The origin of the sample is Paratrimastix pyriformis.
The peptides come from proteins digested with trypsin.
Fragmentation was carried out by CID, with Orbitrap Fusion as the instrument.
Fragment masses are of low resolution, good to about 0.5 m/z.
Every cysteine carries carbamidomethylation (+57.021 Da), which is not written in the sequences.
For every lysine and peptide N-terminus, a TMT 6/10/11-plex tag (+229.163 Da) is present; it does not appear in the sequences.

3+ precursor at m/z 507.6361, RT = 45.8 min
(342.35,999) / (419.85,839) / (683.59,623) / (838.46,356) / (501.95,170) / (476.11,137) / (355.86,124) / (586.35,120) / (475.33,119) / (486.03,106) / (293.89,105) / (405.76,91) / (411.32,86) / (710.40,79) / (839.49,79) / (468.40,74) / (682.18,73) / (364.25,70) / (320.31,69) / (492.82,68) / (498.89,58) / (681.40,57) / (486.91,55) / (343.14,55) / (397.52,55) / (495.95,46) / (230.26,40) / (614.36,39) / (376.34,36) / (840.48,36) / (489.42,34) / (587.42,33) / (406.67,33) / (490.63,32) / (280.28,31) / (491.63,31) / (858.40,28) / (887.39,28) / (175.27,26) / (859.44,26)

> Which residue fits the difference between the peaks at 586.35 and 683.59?
The step is 97.24; proline (P) has residue mass 97.05 and matches it.

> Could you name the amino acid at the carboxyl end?
K, that is, lysine.

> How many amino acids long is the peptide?
It contains 10 residues.

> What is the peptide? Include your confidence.
GTHNAQPPLK
Conf.: confident
Other possibilities: none

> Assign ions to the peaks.
293.89 y3²⁺ | 320.31 b4²⁺ | 342.35 y4²⁺ | 355.86 b5²⁺ | 376.34 y1 | 419.85 b6²⁺ | 468.40 b7²⁺ | 489.42 y2 | 498.89 y7²⁺ | 501.95 prec-H2O³⁺ | 586.35 y3 | 587.42 y3 M+1 | 683.59 y4 | 710.40 b5 | 838.46 b6 | 839.49 b6 M+1